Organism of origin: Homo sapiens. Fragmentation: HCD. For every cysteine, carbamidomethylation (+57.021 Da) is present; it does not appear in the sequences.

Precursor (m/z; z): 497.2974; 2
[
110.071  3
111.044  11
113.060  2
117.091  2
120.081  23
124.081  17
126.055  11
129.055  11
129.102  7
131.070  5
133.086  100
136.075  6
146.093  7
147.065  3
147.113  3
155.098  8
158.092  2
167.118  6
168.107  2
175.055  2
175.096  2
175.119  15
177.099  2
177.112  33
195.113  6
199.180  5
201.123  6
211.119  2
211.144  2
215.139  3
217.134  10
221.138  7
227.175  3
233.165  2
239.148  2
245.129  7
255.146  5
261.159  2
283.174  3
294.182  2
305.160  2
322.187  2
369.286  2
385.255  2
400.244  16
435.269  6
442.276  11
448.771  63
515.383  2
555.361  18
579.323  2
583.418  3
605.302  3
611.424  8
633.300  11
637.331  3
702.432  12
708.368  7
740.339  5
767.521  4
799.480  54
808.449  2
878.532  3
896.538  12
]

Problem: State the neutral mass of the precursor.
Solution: 992.580 Da, from (m/z − 1.00728) × 2.

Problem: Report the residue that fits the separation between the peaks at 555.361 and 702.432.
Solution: Between the peaks lies a gap of 147.071, matching phenylalanine (F), for which the residue mass is 147.068.

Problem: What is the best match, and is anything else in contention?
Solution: PPPFLGLPR 0.99

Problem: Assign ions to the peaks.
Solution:
120.081	imm(F)
158.092	y1-NH3
167.118	a2
175.119	y1
177.099	b2-H2O
195.113	b2
211.144	int(LP)
217.134	int(PF-CO)
233.165	int(FL-CO)
245.129	int(PF)
255.146	y2-NH3
261.159	int(FL)
385.255	y3
400.244	y7++
442.276	y4
448.771	y8++
555.361	y5
702.432	y6
799.480	y7
896.538	y8

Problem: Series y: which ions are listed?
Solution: y1, y3, y4, y5, y6, y7 and y8.

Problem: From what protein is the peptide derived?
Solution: Valine--tRNA ligase (VARS1, P26640), residues 625 to 633.

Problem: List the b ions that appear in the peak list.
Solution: b2.